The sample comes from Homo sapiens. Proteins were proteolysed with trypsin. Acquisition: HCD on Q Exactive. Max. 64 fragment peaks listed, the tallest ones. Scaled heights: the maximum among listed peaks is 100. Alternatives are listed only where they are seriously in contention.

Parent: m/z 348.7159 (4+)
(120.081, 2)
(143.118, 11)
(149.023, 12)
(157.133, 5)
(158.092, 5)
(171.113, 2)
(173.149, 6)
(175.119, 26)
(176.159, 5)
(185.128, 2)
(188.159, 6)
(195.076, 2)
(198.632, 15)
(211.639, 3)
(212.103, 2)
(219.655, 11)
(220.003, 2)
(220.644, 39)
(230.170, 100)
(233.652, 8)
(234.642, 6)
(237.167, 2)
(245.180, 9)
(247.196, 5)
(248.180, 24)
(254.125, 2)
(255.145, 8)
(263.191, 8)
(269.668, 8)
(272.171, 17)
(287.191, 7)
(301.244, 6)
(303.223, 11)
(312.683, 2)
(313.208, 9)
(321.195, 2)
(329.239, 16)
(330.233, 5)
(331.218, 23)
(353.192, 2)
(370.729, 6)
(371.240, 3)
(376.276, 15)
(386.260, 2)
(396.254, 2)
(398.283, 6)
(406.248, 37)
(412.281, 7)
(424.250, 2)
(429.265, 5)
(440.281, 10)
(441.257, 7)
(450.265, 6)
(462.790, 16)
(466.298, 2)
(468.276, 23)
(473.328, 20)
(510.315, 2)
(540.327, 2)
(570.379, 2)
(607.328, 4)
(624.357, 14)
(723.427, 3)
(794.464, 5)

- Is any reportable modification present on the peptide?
  Yes. Reportable: a TMT 6/10/11-plex tag on the N-terminus.

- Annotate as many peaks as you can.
  158.092 y1-17
175.119 y1
230.170 whole tag
234.642 b2(2+)
255.145 y2-17
272.171 y2
303.223 a1
312.683 y5-17(2+)
321.195 y5(2+)
331.218 b1
370.729 y6(2+)
371.240 y3
406.248 y7(2+)
424.250 b6-18(2+)
440.281 a2
441.257 AVNR internal
450.265 b2-18
462.790 y8(2+)
468.276 b2
510.315 y4-17
624.357 y5-17
723.427 y6-17
794.464 y7-17

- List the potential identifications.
  [TMT6plex]-THLAVNRVPR, high, 99%